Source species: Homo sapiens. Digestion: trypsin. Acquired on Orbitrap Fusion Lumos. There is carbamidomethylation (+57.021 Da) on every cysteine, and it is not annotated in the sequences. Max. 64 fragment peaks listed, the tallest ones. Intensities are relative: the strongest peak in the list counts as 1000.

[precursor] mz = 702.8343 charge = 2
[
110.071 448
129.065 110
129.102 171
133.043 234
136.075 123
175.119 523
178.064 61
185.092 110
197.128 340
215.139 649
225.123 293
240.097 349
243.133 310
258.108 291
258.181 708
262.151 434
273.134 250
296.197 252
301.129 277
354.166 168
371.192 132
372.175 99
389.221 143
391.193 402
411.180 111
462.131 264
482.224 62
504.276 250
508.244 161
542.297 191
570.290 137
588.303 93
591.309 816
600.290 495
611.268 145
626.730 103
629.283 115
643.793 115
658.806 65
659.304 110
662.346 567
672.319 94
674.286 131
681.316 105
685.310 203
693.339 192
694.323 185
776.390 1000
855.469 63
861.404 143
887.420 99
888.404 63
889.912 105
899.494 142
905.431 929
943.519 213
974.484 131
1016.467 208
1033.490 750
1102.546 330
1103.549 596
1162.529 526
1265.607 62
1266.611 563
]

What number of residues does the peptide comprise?
The peptide is 12 residues long.

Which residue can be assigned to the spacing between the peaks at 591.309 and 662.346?
The match is alanine (A): gap 71.037, residue mass 71.037.

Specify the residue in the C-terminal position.
Arginine [R].

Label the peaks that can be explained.
- 175.119: y1
- 262.151: y2
- 391.193: y3
- 504.276: y4
- 591.309: y5
- 662.346: y6
- 776.390: y7
- 905.431: y8
- 1033.490: y9
- 1162.529: y10
- 243.133: b2
- 372.175: b3
- 629.283: b5
- 887.420: y8-H2O
- 888.404: y8-NH3
- 1016.467: y9-NH3
- 508.244: y9-H2O 2+
- 225.123: b2-H2O
- 354.166: b3-H2O
- 482.224: b4-H2O
- 611.268: b5-H2O
- 215.139: a2
- 694.323: prec-NH3 2+
- 240.097: internal EQ-H2O
- 258.108: internal EQ
- 371.192: internal LEQ

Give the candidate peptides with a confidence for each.
  Q[+0.9840]LEQENASLESR (0.98)

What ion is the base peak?
Ion: y7. m/z: 776.390. Corresponds to the last 7 residues (NASLESR), charge 1+.

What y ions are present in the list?
y1, y2, y3, y4, y5, y6, y7, y8, y9 and y10.

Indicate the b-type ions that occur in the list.
b2, b3 and b5.